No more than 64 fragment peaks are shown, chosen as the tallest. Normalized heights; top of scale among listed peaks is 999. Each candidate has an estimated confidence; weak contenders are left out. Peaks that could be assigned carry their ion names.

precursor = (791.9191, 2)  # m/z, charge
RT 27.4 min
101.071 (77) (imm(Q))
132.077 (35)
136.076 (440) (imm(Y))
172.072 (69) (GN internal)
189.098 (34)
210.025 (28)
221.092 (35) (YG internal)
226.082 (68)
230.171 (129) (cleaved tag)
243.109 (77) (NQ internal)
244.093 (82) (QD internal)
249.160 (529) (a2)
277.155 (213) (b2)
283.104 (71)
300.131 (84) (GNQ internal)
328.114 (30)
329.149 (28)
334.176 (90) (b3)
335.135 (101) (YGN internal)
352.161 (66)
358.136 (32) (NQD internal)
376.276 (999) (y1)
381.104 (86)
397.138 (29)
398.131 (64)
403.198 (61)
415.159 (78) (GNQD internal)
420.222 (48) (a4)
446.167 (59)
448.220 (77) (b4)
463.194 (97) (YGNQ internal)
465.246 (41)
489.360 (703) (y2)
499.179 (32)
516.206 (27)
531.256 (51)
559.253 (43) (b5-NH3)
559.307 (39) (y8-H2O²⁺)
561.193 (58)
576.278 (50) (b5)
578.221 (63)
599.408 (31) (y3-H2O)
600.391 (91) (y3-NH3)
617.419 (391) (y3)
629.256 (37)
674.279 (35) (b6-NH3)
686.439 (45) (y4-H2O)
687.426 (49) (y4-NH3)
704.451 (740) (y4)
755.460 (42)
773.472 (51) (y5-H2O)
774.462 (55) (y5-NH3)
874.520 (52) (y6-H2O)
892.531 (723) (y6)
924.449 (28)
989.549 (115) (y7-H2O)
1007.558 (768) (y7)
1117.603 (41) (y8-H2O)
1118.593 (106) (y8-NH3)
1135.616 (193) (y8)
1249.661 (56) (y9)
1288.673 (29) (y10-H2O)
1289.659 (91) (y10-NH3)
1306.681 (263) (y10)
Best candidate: IYGNQDTSSQLK(tmt)
Assignment confidence: high, 99%
Also possible: none found
Theoretical neutral mass: 1581.8201 Da
Mass error: +2.2 ppm
Backbone bonds with an ion: 9 of 11
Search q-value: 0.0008
Observed mass: 1581.824 Da
Stretches of unproven order: I1-Y2, T7-S8

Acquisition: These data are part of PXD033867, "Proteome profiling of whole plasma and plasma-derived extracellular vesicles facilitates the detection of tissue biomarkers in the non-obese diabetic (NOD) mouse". Sample species: Mus musculus. Experimental condition: strain: NOD; fraction: HiRIEF fraction 02. Enzyme: trypsin. These are HCD spectra acquired on Q Exactive HF.